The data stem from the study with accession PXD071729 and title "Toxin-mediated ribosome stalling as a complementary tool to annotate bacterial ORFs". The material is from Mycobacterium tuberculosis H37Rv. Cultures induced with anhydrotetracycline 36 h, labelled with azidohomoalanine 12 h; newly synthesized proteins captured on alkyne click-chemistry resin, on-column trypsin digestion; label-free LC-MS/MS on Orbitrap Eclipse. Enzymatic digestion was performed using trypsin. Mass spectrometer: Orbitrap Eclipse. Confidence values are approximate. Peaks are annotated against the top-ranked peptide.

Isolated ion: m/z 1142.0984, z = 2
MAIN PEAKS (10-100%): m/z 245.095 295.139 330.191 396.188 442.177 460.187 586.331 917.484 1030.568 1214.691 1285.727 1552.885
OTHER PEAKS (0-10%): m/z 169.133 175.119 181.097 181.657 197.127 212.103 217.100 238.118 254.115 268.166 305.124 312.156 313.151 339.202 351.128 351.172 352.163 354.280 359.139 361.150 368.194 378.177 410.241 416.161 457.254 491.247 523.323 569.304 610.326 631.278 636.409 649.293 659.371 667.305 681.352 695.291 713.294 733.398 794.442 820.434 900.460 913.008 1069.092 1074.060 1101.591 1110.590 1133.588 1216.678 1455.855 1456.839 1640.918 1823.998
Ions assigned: y1 (175.119), y5 (586.331), y6 (733.398), y7 (820.434), y8 (917.484), y9 (1030.568), y11 (1214.691), y12 (1285.727), y15 (1552.885), y18 (1823.998), b2 (245.095), b4 (359.139), b5 (460.187), y5-NH3 (569.304), y8-NH3 (900.460), b2-CH4SO (181.097), b3-CH4SO (238.118), b4-CH4SO (295.139), b5-CH4SO (396.188), b5-H2O (442.177), b8-CH4SO (667.305), b8-H2O (713.294), a2 (217.100), prec-NH3^2+ (1133.588), internal PGG (212.103), internal PGL (268.166), internal PGGT (313.151), internal PGLA (339.202), internal PGLAA (410.241), internal PGLAAI (523.323)
Peptide call: M(+15.99)PGGTPSSPGLAAILPSFPSNLR
Match probability: 98%
Runners-up: nothing close
Monoisotopic mass: 2282.1729 Da
Precursor mass error: +4.1 ppm
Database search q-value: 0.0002
Organism: Mycobacterium tuberculosis
Precursor neutral mass: 2282.182 Da
Residues the ladder does not order: M1-P2, P6-S8, P9-L11, A13-I14, P19-L22